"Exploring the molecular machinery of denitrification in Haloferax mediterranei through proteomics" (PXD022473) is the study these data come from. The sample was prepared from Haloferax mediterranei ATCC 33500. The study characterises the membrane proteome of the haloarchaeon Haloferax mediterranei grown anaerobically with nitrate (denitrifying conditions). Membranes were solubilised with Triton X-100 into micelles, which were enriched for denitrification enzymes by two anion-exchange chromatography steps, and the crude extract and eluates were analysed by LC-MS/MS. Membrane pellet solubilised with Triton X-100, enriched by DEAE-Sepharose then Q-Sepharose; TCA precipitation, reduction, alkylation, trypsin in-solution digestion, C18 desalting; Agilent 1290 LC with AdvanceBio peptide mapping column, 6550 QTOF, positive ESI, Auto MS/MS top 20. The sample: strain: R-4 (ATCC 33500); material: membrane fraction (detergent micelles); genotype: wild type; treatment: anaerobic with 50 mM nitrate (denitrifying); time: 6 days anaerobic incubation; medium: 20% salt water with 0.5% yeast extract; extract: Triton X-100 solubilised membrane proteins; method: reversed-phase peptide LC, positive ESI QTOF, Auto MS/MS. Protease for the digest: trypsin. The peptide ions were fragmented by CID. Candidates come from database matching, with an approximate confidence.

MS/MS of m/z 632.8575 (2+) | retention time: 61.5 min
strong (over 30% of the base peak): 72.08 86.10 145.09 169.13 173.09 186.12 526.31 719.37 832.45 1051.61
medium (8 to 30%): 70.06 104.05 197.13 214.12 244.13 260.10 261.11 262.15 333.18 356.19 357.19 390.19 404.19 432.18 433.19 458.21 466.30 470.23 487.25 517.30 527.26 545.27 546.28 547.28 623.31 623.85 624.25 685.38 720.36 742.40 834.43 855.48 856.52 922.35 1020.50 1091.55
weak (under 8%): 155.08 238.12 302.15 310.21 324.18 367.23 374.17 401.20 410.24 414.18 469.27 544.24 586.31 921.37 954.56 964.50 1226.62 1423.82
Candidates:
1. NVPVLGVVPNEK - 90%
PTMs: none
Chemical formula: C57H97N15O17
Precursor mass error: -14.4 ppm
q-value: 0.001
Taxon: Haloferax mediterranei
Order not shown by the fragments: N1-V2, N10-K12
Ion assignments: 70.06: imm(P), 72.08: imm(V), 86.10: imm(L/I), 186.12: a2, 214.12: b2, 367.23: PVLG internal, 390.19: y3, 410.24: b4, 469.27: y9-NH3++, 470.23: y4-NH3, 487.25: y4, 517.30: y10-H2O++, 526.31: y10++, 586.31: y5, 623.85: parent-H2O++, 685.38: y6, 742.40: y7, 855.48: y8, 954.56: y9, 1051.61: y10